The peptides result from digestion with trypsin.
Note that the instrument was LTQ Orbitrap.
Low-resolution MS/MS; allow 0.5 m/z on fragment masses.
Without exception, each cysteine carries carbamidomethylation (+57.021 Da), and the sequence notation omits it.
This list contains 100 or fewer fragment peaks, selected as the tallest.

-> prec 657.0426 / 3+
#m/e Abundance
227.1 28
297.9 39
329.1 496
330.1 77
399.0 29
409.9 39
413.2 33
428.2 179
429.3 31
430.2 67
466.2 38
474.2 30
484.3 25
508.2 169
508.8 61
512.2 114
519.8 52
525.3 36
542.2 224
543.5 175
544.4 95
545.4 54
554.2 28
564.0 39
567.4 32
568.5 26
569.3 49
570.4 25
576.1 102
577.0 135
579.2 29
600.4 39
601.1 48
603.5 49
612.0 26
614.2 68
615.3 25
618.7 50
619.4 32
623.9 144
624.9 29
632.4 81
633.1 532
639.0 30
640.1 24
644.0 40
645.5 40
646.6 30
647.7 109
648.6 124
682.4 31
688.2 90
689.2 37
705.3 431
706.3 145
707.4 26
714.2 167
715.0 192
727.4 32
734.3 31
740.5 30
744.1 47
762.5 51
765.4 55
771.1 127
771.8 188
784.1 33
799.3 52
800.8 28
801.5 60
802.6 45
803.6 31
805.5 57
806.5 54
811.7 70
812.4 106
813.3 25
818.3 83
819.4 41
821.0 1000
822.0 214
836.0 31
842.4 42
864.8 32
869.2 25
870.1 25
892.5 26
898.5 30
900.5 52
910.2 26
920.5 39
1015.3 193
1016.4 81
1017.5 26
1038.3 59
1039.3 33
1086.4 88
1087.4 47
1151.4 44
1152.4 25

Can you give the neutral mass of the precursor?
1968.106 Da [(m/z − 1.00728) × 3].

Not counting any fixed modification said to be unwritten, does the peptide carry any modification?
No, none.

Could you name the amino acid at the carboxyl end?
Arginine [R].

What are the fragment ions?
329.1: y3 +PGR | 542.2: y5 +NV | 705.3: y6 +Y | 818.3: y7 +L | 614.2: b6 | 842.4: b8 +DL | 576.1: b11^2 +PVI | 633.1: b12^2 +L | 821.0: b15^2 +YNV | 623.9: b12-H2O^2 | 428.2: y4 or b4 | 771.8: y14^2 or b14^2 | 812.4: b15-NH3^2 or b15-H2O^2 | 615.3: b6+i | 706.3: y6+i | 819.4: y7+i

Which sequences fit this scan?
* KVAESVDLPVILYNVPGR [high, 99%]

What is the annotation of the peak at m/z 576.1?
m/z 576.1 is due to b11^2, that is, the first 11 residues (KVAESVDLPVI), charge 2+.

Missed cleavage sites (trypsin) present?
Uncut after K1; total 1.